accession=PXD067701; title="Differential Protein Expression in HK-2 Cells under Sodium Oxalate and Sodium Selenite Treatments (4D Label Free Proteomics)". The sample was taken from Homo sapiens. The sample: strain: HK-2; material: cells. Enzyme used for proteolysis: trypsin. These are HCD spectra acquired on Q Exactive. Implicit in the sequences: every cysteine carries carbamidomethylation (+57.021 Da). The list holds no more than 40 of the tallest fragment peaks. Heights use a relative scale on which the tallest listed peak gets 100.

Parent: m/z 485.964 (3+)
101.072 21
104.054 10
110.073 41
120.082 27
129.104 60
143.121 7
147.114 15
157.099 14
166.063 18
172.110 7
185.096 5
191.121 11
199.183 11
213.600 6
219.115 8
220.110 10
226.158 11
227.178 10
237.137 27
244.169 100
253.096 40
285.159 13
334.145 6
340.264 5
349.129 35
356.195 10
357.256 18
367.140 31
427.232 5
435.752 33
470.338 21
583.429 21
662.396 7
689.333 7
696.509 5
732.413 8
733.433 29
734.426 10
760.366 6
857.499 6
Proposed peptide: GVQAFADALLIIPK
Assignment confidence: 99%
Modified residues: none; Matched intensity: 55%; Backbone bonds with an ion: 10 of 13; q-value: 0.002; Observed mass: 1454.870 Da; Order not fixed by the main ion series: G1-V2, F5-D7
What each peak is: 101.072 -> immonium Q, 120.082 -> immonium F, 129.104 -> a2+, 147.114 -> y1+, 157.099 -> b2+, 191.121 -> internal AF-CO, 199.183 -> internal LL-CO, 219.115 -> internal AF, 226.158 -> y2-H2O+, 227.178 -> internal LL, 244.169 -> y2+, 285.159 -> b3+, 334.145 -> internal FAD, 340.264 -> internal LLI, 356.195 -> b4+, 357.256 -> y3+, 470.338 -> y4+, 583.429 -> y5+, 689.333 -> b7+, 696.509 -> y6+, 760.366 -> b8+